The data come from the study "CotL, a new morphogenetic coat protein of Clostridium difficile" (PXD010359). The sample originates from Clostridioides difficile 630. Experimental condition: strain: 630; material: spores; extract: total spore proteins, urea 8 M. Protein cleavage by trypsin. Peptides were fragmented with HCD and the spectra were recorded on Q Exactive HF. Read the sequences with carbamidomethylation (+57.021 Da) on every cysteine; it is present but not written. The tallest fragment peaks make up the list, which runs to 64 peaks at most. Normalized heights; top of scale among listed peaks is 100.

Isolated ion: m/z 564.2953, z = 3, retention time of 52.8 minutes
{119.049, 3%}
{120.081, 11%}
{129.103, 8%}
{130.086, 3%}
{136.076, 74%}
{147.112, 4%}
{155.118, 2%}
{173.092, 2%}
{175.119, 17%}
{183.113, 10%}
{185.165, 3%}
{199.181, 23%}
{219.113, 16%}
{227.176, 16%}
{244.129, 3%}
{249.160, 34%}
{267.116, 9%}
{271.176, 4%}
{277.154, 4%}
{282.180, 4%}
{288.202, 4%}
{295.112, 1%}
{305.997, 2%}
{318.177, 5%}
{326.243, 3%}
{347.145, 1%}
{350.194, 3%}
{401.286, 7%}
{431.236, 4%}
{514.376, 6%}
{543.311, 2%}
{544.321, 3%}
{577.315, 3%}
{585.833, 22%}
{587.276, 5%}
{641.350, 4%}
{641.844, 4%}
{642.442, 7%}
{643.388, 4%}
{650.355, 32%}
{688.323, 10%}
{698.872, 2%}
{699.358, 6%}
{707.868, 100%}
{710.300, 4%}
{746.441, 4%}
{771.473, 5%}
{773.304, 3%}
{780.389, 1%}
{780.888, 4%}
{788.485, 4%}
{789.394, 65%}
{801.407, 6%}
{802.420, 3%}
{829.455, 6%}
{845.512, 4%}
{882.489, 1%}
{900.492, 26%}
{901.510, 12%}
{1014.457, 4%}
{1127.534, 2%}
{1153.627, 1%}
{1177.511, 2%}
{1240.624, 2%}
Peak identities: 175.119 y1 | 288.202 y2 | 401.286 y3 | 514.376 y4 | 771.473 y6 | 585.833 y9 2+ | 650.355 y10 2+ | 707.868 y11 2+ | 789.394 y12 2+ | 277.154 b2 | 1177.511 b9 | 271.176 y2-NH3 | 1153.627 y9-NH3 | 577.315 y9-NH3 2+ | 641.350 y10-H2O 2+ | 641.844 y10-NH3 2+ | 698.872 y11-H2O 2+ | 699.358 y11-NH3 2+ | 780.389 y12-H2O 2+ | 780.888 y12-NH3 2+ | 249.160 a2 | 199.181 int. IL-CO | 227.176 int. IL | 136.076 Y immonium
Possible peptides:
#1 LYDENREEQILLR (0.99)
Modifications: none; Monoisotopic mass: 1689.8686 Da; Protein: Allophanate hydrolase subunit 1 (CD630_13860, Q18BQ8); Protein positions: 194-206; Precursor neutral mass: 1689.864 Da; Residues the ladder does not order: N5-E7, E8-Q9